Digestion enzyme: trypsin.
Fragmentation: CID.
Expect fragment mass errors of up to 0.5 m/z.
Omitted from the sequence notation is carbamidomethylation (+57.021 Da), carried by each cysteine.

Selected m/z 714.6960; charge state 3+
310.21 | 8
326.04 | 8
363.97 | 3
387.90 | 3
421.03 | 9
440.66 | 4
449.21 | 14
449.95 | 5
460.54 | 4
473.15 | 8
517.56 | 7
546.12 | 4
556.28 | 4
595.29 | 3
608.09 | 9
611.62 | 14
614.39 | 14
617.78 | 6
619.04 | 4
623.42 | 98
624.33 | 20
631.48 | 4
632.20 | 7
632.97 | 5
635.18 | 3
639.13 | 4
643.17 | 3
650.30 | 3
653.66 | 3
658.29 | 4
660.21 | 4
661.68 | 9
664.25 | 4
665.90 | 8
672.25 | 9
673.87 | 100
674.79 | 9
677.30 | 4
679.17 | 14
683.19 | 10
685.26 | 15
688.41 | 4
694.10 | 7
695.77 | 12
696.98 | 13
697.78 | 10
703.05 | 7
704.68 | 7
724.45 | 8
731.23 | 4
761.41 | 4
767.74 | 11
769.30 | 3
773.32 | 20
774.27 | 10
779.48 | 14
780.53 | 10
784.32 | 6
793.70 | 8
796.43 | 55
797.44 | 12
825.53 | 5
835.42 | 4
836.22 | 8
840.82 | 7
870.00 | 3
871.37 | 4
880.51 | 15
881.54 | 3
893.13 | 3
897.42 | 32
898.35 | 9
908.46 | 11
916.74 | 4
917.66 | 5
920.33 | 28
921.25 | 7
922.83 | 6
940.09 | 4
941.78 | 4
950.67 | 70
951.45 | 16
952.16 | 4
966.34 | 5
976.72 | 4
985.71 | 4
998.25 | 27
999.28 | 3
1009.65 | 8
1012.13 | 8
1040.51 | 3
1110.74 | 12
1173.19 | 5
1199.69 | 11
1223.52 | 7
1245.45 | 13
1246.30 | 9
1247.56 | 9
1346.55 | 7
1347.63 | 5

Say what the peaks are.
y2 310.21; b8²⁺ 449.21; y3 473.15; y10-H2O²⁺ 614.39; y10²⁺ 623.42; y5 658.29; y11²⁺ 673.87; b6 683.19; b12²⁺ 685.26; y6 773.32; y6+i 774.27; b7 796.43; b7+i 797.44; b15²⁺ 835.42; b8-NH3 880.51; b8-NH3+i 881.54; b8 897.42; b8+i 898.35; y7 920.33; y7+i 921.25; y16²⁺ 950.67; y10 1245.45; y10+i 1246.30; y11 1346.55; y11+i 1347.63

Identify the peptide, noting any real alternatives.
LQNLDVITPDLFDNAYYK
Conf.: confident, 99%

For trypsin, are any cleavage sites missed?
Zero.

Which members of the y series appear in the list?
y2, y3, y5, y6, y7, y10, y11 and y16.

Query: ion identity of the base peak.
That's y11²⁺ at m/z 673.87, in other words the last 11 residues (TPDLFDNAYYK), charge 2+.

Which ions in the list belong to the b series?
b6, b7, b8, b12 and b15.